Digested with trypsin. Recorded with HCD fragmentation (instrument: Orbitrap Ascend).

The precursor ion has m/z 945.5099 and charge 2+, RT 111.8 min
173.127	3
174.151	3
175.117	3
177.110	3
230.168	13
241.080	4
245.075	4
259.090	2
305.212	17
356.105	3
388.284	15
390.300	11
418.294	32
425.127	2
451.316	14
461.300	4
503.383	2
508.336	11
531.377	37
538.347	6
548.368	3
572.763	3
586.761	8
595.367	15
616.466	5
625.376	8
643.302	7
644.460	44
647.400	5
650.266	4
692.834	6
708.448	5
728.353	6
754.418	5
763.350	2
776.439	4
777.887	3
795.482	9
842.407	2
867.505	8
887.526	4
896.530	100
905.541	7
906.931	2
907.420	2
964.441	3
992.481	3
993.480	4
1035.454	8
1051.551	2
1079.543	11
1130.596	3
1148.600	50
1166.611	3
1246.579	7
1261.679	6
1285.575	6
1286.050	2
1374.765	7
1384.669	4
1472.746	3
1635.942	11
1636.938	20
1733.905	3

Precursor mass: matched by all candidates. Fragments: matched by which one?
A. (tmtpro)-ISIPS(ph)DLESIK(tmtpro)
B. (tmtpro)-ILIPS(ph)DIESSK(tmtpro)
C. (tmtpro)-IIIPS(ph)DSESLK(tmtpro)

Chosen: B ((tmtpro)-ILIPS(ph)DIESSK(tmtpro)). A count of matched b and y ions gives 3 for A, 10 for B and 7 for C.

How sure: strong
Peak annotations: 896.530 [prec-H3PO4++], 1148.600 [y(8)-H3PO4], 644.460 [b(3)], 531.377 [b(2)], 418.294 [b(1)], 305.212 [cleaved tag], 451.316 [y(1)], 390.300 [a(1)], 867.505 [y(5)], 625.376 [y(3)], 1246.579 [y(8)], 1374.765 [y(10)-H3PO4], 538.347 [y(2)], 1261.679 [y(9)-H3PO4], 616.466 [a(3)], 754.418 [y(4)], 1472.746 [y(10)], 1051.551 [y(7)-H3PO4], 503.383 [a(2)]